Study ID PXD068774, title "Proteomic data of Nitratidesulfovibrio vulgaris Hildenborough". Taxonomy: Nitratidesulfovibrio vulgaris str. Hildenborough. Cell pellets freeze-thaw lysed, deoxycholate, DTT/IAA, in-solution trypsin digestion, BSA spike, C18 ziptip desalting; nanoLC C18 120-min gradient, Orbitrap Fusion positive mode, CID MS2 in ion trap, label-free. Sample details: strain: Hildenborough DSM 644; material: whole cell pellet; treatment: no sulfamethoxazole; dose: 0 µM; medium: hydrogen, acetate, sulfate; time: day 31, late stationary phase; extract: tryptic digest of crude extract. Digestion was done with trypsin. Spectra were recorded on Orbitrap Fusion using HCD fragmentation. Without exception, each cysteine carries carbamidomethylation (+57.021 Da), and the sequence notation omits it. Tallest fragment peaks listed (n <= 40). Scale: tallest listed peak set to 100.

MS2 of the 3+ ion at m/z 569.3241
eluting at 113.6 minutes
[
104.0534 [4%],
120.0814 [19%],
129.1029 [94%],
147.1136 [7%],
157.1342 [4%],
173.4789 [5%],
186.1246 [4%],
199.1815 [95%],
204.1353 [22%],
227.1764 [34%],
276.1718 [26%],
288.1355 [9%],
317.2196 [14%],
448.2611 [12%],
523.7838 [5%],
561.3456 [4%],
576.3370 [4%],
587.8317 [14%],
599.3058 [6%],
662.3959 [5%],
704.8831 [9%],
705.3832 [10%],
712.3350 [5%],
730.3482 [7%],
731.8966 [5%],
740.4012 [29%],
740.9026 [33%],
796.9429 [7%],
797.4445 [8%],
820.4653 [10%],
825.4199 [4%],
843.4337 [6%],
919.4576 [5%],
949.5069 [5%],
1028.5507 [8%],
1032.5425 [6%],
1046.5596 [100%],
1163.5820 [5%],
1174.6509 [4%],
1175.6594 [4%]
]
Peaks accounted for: {"y1 +K": 147.1136, "y2 +G": 204.1353, "y3 +L": 317.2196, "y4 +M": 448.2611, "y5 +L": 561.3456, "y6 +T": 662.3959, "y8 +GT": 820.4653, "y9 +E": 949.5069, "y10 +P": 1046.5596, "y10²⁺": 523.7838, "y11 +K": 1174.6509, "y11²⁺": 587.8317, "y13²⁺ +SF": 704.8831, "y14²⁺ +A": 740.4012, "y15²⁺ +L": 796.9429, "b2 +LL": 227.1764, "y1-H2O": 129.1029, "y2-H2O": 186.1246, "y10-H2O": 1028.5507, "a2": 199.1815, "FK internal": 276.1718, "PEGTTL internal": 599.3058, "immonium M": 104.0534, "immonium F": 120.0814, "y13²⁺ iso1": 705.3832, "y14²⁺ iso1": 740.9026, "y15²⁺ iso1": 797.4445, "y11 iso1": 1175.6594}
Leading candidate: LLASFKPEGTTLMLGK, probability 99%
Formula: C78H132N18O22S
Calculated mass: 1704.9484 Da
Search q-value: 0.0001
Protein match: Heterodisulfide reductase, transmembrane subunit, putative (DVU_0850, Q72DS9)
Protein positions: 184-199
Taxon: Nitratidesulfovibrio vulgaris
Measured neutral mass: 1704.950 Da